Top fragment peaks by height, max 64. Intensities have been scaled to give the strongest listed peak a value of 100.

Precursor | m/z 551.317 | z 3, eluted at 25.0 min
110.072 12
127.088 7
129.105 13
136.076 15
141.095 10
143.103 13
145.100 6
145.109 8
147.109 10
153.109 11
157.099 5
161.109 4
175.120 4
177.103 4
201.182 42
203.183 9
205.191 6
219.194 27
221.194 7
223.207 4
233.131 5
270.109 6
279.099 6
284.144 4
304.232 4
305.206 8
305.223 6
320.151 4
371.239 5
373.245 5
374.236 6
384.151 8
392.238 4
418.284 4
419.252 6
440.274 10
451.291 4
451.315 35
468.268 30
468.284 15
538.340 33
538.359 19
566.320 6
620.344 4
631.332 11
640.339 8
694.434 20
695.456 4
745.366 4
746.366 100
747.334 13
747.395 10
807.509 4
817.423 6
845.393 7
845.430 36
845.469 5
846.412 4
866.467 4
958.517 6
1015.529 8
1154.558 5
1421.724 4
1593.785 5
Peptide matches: {"[iTRAQ8plex]-YYDVLGVSK[iTRAQ8plex]": "almost certain, 99%"}
Calculated mass: 1650.9442 Da
Bonds covered: 8 of 8
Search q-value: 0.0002
Order not fixed by the main ion series: none
Fragment assignments:
110.072 12 ?
127.088 7 ?
129.105 13 ?
136.076 15 imm(Y)
141.095 10 ?
143.103 13 ?
145.100 6 ?
145.109 8 ?
147.109 10 ?
153.109 11 ?
157.099 5 ?
161.109 4 ?
175.120 4 ?
177.103 4 ?
201.182 42 ?
203.183 9 ?
205.191 6 ?
219.194 27 ?
221.194 7 ?
223.207 4 ?
233.131 5 ?
270.109 6 ?
279.099 6 ?
284.144 4 ?
304.232 4 ?
305.206 8 ?
305.223 6 ?
320.151 4 ?
371.239 5 ?
373.245 5 ?
374.236 6 ?
384.151 8 ?
392.238 4 ?
418.284 4 ?
419.252 6 ?
440.274 10 a1
451.291 4 ?
451.315 35 y1
468.268 30 b1
468.284 15 ?
538.340 33 ?
538.359 19 y2
566.320 6 ?
620.344 4 ?
631.332 11 b2
640.339 8 ?
694.434 20 y4
695.456 4 ?
745.366 4 ?
746.366 100 b3
747.334 13 ?
747.395 10 ?
807.509 4 y5
817.423 6 ?
845.393 7 ?
845.430 36 b4
845.469 5 ?
846.412 4 ?
866.467 4 ?
958.517 6 b5
1015.529 8 b6
1154.558 5 ?
1421.724 4 ?
1593.785 5 ?
Further peaks fit a co-eluting peptide: [iTRAQ8plex]-GGFVSNFPGDVPR (3+), giving y3 371.239, b2 419.252, b3 566.320, y6 640.339, b6 866.467

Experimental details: Origin (species): Arachis hypogaea. Sample details: run type: fraction series; material: shell; extract: high-pH reversed-phase peptide fraction; itraq channels: mixed treatment conditions. The proteins had been digested by trypsin. The spectra were recorded on TripleTOF 5600.